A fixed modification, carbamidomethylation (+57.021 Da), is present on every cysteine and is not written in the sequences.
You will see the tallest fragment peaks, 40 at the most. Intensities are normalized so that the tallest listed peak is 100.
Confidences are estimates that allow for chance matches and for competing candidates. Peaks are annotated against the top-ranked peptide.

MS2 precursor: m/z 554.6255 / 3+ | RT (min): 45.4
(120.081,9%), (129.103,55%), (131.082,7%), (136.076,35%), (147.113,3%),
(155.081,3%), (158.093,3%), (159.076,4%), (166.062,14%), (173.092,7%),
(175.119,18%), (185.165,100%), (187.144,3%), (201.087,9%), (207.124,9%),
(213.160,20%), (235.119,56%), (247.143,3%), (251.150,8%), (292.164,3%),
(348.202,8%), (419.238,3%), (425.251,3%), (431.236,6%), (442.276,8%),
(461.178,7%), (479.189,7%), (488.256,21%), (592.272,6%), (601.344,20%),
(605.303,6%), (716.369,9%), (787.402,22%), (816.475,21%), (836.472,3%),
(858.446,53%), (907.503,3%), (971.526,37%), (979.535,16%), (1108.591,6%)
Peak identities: 158.093 is y1-17, 175.119 is y1, 185.165 is a2, 207.124 is internal PH-28, 213.160 is b2, 235.119 is internal PH, 251.150 is internal HL, 348.202 is internal PHL, 419.238 is internal PHLA, 431.236 is y4, 479.189 is internal EDPH, 488.256 is y5, 601.344 is y6, 605.303 is internal PHLAAD, 716.369 is y7, 787.402 is y8, 858.446 is y9, 971.526 is y10, 1108.591 is y11
Peptide: VIEDPHLAADLGANAR
Match confidence: 0.99
Formula: C71H116N22O24 | Mass error: +0.8 ppm | Share of listed intensity explained: 65% | Backbone bonds with an ion: 10 of 15 | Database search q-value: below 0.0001 | Residues whose order the peaks leave open: V1-I2, E3-P5, A13-A15

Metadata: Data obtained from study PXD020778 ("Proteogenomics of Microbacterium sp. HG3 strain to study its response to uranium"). The sample was sourced from Microbacterium sp. Sample conditions: strain: HG3. Cleaved with trypsin. Instrument: Q Exactive HF.